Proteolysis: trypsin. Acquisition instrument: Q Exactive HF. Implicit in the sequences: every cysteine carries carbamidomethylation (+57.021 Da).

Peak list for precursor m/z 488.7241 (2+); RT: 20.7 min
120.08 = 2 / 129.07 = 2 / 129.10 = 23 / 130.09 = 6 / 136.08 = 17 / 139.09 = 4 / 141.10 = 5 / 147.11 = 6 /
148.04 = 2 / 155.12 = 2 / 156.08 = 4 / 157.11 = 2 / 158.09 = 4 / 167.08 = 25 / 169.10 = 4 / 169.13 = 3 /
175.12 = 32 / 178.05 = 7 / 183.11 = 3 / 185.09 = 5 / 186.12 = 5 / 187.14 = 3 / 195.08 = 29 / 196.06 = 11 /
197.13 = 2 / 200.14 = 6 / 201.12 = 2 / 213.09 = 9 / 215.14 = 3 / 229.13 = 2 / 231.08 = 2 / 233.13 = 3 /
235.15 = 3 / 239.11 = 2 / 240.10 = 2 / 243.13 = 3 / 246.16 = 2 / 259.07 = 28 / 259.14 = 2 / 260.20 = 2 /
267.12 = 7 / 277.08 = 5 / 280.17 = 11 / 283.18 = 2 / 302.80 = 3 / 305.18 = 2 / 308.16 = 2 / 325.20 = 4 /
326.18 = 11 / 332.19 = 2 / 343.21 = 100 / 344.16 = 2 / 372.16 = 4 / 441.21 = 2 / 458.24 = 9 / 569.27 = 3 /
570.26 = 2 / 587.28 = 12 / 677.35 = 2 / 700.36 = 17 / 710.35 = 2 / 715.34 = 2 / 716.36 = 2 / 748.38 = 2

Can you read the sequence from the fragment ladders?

The neutral mass is 975.434 Da for the 2+ precursor at m/z 488.7241.

The y ions, taken from the C-terminus, build up from water plus a proton (19.018):
y1 175.12: +156.10 = R
y2 246.16: +71.04 = A
y3 343.21: +97.05 = P
y4 458.24: +115.03 = D
y5 587.28: +129.04 = E
y6 700.36: +113.08 = L/I
Gap from the last y ion to MH+: 276.08 = possibly E + M(+15.99)

Result: {276.08}LEDPAR, incomplete where a mass is shown. I and L are not distinguished.

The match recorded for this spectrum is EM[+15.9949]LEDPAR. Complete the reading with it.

276.08 = EM[+15.9949] (calculated 276.078)
Its calculated mass is 975.433 Da, and the precursor gives 975.434.

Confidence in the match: 99%
Assigned peaks: y3 = 343.21; y1 = 175.12; b2-H2O = 259.07; y6 = 700.36; y5 = 587.28; y3-NH3 = 326.18; y4 = 458.24; b2-CH4SO = 213.09; b2 = 277.08; PA-CO internal = 141.10; y1-NH3 = 158.09; y3-H2O = 325.20; PA internal = 169.10; b3-H2O = 372.16; y5-H2O = 569.27; LE internal = 243.13; LE-CO internal = 215.14; y4-NH3 = 441.21; y2 = 246.16; y2-NH3 = 229.13; y1-H2O = 157.11